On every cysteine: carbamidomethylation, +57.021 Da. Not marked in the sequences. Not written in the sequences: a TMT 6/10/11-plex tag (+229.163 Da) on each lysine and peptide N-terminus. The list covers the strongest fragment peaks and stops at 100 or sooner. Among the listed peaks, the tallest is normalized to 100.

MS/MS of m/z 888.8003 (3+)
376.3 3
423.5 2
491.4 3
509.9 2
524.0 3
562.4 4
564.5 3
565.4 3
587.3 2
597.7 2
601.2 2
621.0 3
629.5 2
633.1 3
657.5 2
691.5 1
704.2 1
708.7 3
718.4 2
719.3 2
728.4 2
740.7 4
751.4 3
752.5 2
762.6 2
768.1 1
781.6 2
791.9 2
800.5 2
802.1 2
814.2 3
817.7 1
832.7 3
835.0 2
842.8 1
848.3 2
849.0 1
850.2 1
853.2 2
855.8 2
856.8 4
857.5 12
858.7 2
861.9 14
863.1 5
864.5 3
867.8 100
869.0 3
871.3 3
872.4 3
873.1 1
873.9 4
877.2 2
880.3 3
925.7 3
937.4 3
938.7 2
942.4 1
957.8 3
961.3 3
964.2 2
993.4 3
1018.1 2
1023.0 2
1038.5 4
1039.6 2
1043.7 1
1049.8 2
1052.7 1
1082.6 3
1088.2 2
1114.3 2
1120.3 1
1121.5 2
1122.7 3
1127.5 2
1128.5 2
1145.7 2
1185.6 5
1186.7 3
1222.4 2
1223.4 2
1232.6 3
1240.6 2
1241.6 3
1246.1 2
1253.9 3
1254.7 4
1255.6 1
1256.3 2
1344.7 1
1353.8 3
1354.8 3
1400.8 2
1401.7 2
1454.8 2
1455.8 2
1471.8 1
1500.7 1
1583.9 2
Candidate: KLQW(+31.99)M(+15.99)AGGTFTGEALQYTR [40%] / anything else [60%]
Precursor neutral mass: 2663.379 Da
Peaks accounted for: 751.4 (y6); 376.3 (y6²⁺); 937.4 (y8); 1038.5 (y9); 1185.6 (y10); 524.0 (b4²⁺); 740.7 (b9²⁺); 814.2 (b10²⁺); 864.5 (b11²⁺); 1039.6 (y9+i); 1186.7 (y10+i)

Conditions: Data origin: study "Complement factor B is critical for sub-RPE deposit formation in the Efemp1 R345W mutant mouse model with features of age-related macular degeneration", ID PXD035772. The sample analysed here came from Mus musculus. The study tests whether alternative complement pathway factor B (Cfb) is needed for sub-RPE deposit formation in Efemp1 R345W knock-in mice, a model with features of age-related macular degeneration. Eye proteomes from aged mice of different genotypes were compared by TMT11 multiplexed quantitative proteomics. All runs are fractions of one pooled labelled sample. The proteins had been digested by trypsin. The instrument was Orbitrap Fusion Lumos, and the fragmentation method was CID. Expect fragment mass errors of up to 0.5 m/z.